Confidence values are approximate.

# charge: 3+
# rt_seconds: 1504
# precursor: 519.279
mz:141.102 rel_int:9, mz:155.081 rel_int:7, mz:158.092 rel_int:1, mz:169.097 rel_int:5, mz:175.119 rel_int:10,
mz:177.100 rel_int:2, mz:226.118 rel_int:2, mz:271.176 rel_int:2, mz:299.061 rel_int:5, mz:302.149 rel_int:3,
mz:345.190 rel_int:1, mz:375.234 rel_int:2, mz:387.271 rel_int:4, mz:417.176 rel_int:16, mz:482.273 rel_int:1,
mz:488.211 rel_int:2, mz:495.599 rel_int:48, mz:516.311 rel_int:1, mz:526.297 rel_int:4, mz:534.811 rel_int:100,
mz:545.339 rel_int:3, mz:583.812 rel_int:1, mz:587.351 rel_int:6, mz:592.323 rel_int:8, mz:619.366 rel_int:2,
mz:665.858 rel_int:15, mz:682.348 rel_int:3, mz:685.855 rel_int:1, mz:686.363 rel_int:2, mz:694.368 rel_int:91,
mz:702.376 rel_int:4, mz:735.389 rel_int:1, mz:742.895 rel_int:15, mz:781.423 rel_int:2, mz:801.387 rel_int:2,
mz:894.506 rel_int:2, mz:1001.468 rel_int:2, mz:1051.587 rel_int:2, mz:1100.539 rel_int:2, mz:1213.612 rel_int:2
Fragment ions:
175.119 → y_1+
387.271 → y_3+
516.311 → y_4+
587.351 → y_5+
702.376 → y_6+
534.811 → y_9++
592.323 → y_10++
665.858 → y_11++
694.368 → y_12++
742.895 → y_13++
495.599 → y_13+++
169.097 → b_2+
226.118 → b_3+
488.211 → b_5+
158.092 → y_1-NH3+
271.176 → y_2-NH3+
1051.587 → y_9-NH3+
526.297 → y_9-NH3++
583.812 → y_10-NH3++
685.855 → y_12-NH3++
682.348 → b_13-H2O++
141.102 → a_2+
155.081 → internal PG
302.149 → internal PGF
417.176 → internal PGFD
482.273 → internal DPLR
686.363 → y_12-NH3++ iso1
Best match: APGFDPLRDAEVLR 0.99
Modifications: none | Calculated monoisotopic mass: 1554.8154 Da | Share of listed intensity explained: 93% | Bonds covered: 10 of 13 | Protein: Annexin A11 (ANXA11, P50995) | Location: 197-210

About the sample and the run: Sample source (organism): Homo sapiens. Recorded for this sample: run type: fraction series; strain: Jurkat; material: cell lysate; extract: ubiquitinated peptides (COFRADIC enrichment); method: Q Exactive. Method used for fragmentation: HCD.